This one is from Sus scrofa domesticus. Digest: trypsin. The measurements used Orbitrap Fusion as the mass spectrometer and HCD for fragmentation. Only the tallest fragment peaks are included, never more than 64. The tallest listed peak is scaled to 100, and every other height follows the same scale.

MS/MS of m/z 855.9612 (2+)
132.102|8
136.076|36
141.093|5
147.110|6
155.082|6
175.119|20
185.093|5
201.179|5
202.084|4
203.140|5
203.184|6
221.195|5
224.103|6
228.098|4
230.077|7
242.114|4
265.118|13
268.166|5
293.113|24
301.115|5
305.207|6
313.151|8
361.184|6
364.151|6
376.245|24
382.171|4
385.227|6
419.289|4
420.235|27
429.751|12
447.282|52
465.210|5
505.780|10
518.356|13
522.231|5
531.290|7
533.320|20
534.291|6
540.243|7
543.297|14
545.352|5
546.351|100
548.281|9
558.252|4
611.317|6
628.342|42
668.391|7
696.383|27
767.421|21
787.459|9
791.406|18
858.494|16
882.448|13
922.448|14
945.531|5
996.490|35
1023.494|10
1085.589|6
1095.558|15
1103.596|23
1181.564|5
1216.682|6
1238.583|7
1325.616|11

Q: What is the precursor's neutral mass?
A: The neutral mass is 1709.908 Da, from (m/z − 1.00728) × 2.

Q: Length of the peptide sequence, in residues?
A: Number of residues: 15.

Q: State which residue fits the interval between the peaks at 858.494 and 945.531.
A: The gap equals 87.037 and corresponds to serine (S), which has a residue mass of 87.032.

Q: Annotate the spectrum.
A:
132.102,y1
136.076,imm(Y)
203.140,y2
224.103,int(PSG-H2O)
242.114,int(PSG)
268.166,int(AVP)
313.151,int(PSGA)
364.151,int(YEA)
376.245,b1
419.289,a2
447.282,b2
518.356,a3
546.351,b3
787.459,b6
858.494,b7
945.531,b8
1085.589,b10-H2O
1103.596,b10
1216.682,b11

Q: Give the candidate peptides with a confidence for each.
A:
- (+304.21)-AAVPSGASTGIYEAL (almost certain)

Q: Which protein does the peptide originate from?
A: Beta-enolase (ENO3, Q1KYT0), residues 33 to 47; number of other genes with the same peptide: 14.

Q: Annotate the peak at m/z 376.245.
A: You are looking at b1 at m/z 376.245, which corresponds to the first residue (A), charge 1+.

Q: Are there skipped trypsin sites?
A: No site was missed.

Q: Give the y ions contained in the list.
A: y1 and y2.